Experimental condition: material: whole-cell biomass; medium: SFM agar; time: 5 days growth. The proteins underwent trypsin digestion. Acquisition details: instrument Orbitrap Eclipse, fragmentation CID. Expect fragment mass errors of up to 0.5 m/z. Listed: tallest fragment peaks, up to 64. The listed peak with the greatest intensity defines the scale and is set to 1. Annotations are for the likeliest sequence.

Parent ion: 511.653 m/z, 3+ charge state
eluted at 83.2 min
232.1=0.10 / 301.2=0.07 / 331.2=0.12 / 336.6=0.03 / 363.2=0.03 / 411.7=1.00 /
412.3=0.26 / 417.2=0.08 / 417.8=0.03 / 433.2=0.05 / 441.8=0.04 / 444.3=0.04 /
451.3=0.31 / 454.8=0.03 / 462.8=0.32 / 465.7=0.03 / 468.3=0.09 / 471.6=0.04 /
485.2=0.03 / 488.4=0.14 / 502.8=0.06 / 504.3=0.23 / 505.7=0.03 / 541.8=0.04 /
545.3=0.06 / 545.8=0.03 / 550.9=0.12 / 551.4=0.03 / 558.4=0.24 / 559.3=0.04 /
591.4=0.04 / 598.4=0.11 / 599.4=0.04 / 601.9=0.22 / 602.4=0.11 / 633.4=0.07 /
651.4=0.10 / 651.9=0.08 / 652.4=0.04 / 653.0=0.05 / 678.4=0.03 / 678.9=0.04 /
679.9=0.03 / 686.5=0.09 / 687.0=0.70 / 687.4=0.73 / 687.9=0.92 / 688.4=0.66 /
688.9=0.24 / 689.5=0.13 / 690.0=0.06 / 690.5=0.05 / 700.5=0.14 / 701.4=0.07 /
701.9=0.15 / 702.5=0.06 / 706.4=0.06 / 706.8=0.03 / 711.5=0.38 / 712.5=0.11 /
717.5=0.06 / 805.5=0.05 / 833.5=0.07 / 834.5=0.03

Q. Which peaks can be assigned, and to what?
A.
- y1 +K[TMTpro], 451.3
- y2 +F, 598.4
- y3 +L, 711.5
- b4++, 411.7
- b5++ +L, 468.3
- b2-NH3, 591.4
- y2 M+1, 599.4
- y3 M+1, 712.5

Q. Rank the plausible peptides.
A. [TMTpro]-FRVDLFK[TMTpro] (good, 95%)

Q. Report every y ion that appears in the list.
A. y1, y2 and y3.

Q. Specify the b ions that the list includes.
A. b4 and b5.

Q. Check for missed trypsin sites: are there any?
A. The peptide has 1, after R2.

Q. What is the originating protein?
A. Secreted protein (KY5_7239c, A0A291QL45), residues 165 to 171.